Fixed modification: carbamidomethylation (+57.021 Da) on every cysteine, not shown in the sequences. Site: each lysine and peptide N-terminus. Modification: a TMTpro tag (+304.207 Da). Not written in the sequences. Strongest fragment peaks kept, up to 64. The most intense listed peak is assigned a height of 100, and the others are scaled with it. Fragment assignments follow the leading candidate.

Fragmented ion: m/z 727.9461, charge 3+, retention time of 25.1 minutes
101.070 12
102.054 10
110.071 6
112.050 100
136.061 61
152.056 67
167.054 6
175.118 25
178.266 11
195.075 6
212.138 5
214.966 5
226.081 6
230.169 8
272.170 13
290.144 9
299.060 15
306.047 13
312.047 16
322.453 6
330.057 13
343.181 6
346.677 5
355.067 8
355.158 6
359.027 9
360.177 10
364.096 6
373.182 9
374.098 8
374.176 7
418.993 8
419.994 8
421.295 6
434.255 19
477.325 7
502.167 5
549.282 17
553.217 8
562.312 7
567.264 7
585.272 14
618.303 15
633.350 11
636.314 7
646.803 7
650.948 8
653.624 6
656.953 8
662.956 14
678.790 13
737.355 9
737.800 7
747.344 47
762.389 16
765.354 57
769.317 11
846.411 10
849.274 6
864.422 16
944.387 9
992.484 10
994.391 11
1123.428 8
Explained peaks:
101.070 → imm. Q
102.054 → imm. E
110.071 → imm. H
175.118 → y1
290.144 → y2
373.182 → y3-H3PO4
434.255 → b1
549.282 → b2
567.264 → y5-H3PO4
618.303 → b3-H2O
636.314 → b3
737.355 → a4
747.344 → b4-H2O
765.354 → b4
846.411 → b5-H2O
864.422 → b5
992.484 → b6
Putative IDs:
#1 EDSEVQNES[+79.9663]DGHT[+79.9663]DR	85%
#2 something else	15%
Modified residues: phosphorylation on S9 and phosphorylation on T13; Formula: C73[13C]7H127N23[15N]2O42P2; Precursor error: -2.6 ppm; Explained intensity: 32%; Cleavages seen: 8 of 14; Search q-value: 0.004; Order not fixed by the main ion series: N7-T13

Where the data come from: Phosphoproteomics runs (pSer/pThr/pTyr) of TMT-labelled multiplexed samples, acquired in several TMT batches, each fractionated before LC-MS. Experimental condition: fraction: 1. Peptides were produced with trypsin as the protease. Note that fragmentation was by HCD.